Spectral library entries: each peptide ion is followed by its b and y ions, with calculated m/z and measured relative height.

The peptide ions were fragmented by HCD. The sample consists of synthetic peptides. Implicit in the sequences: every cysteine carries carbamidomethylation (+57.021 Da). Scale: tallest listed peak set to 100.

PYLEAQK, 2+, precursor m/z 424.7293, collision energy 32
147.113 48 y1
261.123 61 b2
275.171 23 y2
346.208 55 y3
374.207 20 b3
475.251 42 y4
503.250 19 b4
574.287 12 b5
588.335 96 y5
751.398 100 y6

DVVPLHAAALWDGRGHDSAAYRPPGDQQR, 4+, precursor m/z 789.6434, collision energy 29
175.119 5 y1
215.103 86 b2
314.171 18 b3
399.199 3 y7(2+)
411.224 6 b4
431.236 20 y3
623.302 42 y17(3+)
661.367 4 b6
673.334 27 y12(2+)
732.404 4 b7
735.027 2 b21(3+)
751.399 3 b14(2+)
761.365 9 y20(3+)
785.044 10 y21(3+)
797.390 10 y7
799.377 2 y14(2+)
808.723 22 y22(3+)
832.402 46 y23(3+)
878.089 33 y24(3+)
905.938 2 y16(2+)
905.953 2 b17(2+)
909.112 2 b26(3+)
915.783 9 y25(3+)
934.449 7 y17(2+)
948.134 100 y26(3+)
949.469 30 b18(2+)
981.157 6 y27(3+)
1288.668 3 b12

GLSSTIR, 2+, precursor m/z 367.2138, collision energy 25
171.113 19 b2
175.119 8 y1
258.145 2 b3
282.161 1 y5(2+)
288.203 2 y2
389.251 8 y3
476.283 14 y4
563.315 100 y5

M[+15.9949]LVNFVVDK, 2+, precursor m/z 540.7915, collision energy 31
147.113 16 y1
261.127 39 b2
262.140 32 y2
360.195 37 b3
361.198 35 y6(2+)
361.208 35 y3
410.732 2 y7(2+)
460.277 24 y4
474.238 3 b4
607.345 18 y5
621.307 8 b5
720.375 2 b6
721.388 74 y6
819.443 1 b7
820.456 100 y7
933.540 18 y8

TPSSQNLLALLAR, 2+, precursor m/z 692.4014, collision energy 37
175.119 40 y1
199.108 58 b2
246.156 23 y2
286.140 17 b3
359.240 28 y3
373.172 7 b4
472.324 33 y4
501.230 4 b5
543.361 85 y5
615.273 4 b6
641.878 15 y12(2+)
656.445 100 y6
728.357 3 b7
769.529 46 y7
841.441 1 b8
883.572 69 y8
912.479 1 b9
1011.631 32 y9
1098.663 49 y10
1185.695 65 y11
1282.748 4 y12

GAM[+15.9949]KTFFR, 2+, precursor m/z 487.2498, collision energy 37
129.066 13 b2
175.119 26 y1
276.101 4 b3
322.187 11 y2
349.703 7 y5(2+)
404.196 1 b4
423.221 6 y6(2+)
458.739 2 y7(2+)
469.256 31 y3
570.303 100 y4
698.398 50 y5
799.381 1 b7
845.434 3 y6

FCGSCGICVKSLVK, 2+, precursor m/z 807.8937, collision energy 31
147.113 47 y1
246.181 39 y2
308.106 83 b2
359.265 13 y3
365.128 25 b3
446.297 44 y4
452.160 15 b4
574.392 34 y5
582.317 12 y10(2+)
625.833 7 y11(2+)
628.765 5 b11(2+)
654.344 36 y12(2+)
669.212 5 b6
673.461 13 y6
734.359 57 y13(2+)
782.296 8 b7
833.491 61 y7
942.327 4 b8
946.575 8 y8
1003.597 50 y9
1041.395 5 b9
1163.628 37 y10
1169.490 4 b10
1250.660 19 y11
1256.522 5 b11
1307.681 100 y12
1369.606 8 b12
1467.712 5 y13
1468.675 13 b13

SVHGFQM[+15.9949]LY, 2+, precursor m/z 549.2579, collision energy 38
182.081 81 y1
187.108 4 b2
295.165 18 y2
324.167 35 b3
328.661 13 b6(2+)
381.188 29 b4
402.179 10 b7(2+)
528.257 29 b5
656.315 100 b6
774.349 2 y6
803.350 45 b7